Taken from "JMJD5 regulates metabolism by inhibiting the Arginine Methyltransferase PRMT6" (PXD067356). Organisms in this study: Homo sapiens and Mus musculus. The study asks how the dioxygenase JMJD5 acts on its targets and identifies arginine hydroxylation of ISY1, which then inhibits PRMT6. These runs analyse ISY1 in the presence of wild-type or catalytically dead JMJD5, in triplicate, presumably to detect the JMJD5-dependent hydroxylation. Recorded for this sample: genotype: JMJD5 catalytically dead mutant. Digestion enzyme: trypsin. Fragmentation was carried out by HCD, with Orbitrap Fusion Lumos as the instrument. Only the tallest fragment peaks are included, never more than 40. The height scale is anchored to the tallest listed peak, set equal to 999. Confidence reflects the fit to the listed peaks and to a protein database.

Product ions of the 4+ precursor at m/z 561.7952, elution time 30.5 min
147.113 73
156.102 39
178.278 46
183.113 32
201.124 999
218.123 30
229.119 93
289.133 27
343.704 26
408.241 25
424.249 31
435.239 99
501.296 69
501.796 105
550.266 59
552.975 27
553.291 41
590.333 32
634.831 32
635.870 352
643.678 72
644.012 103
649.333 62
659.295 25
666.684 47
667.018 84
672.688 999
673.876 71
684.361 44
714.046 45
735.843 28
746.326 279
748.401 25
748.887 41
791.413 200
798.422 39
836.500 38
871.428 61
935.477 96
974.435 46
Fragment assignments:
mz,ion
147.113,y1
435.239,y3
218.123,y3^2+
550.266,y4
649.333,y5
748.401,y6
635.870,y11^2+
424.249,y11^3+
590.333,y15^3+
643.678,y16^3+
672.688,y17^3+
229.119,b2
974.435,b8
748.887,b13^2+
798.422,b14^2+
201.124,a2
289.133,internal-C[Carbamidomethyl]K
644.012,y16^3+ M+1
Rank 1: DISC[Carbamidomethyl]LNRDPARVVVVDC[Carbamidomethyl]KK
Confidence: 0.99
Could also be: none found
Molecular formula: C93H162N30O30S2
Calculated monoisotopic mass: 2243.1515 Da
Mass error: +0.1 ppm
Backbone bonds with an ion: 9 of 18
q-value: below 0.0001
Observed mass: 2243.152 Da